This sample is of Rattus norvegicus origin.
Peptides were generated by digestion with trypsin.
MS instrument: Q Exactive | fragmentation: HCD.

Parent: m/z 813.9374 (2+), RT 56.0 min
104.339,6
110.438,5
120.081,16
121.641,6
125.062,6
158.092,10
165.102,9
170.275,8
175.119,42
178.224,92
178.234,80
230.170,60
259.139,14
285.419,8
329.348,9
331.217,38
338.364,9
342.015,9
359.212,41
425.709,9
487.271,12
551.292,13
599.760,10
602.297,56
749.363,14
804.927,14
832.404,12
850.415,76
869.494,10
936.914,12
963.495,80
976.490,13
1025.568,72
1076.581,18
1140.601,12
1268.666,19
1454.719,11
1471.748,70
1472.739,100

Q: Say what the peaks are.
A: {"963.495": "b6", "850.415": "b5", "1025.568": "y8", "230.170": "whole tag", "602.297": "b3", "175.119": "y1", "359.212": "b1", "331.217": "a1", "1268.666": "y10", "1076.581": "b7", "120.081": "Imm-F", "804.927": "p-H2O++", "259.139": "y2-NH3", "749.363": "b4", "551.292": "y4", "1140.601": "y9", "832.404": "b5-H2O", "487.271": "b2", "158.092": "y1-NH3"}

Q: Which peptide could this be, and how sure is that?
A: [TMT6plex]-EQDFTLIFQTR, probability 99%

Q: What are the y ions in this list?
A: y1, y4, y8, y9 and y10.

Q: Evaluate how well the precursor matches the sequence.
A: Error in ppm: -0.8 (calculated m/z 813.9381).

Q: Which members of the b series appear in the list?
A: b1, b2, b3, b4, b5, b6 and b7.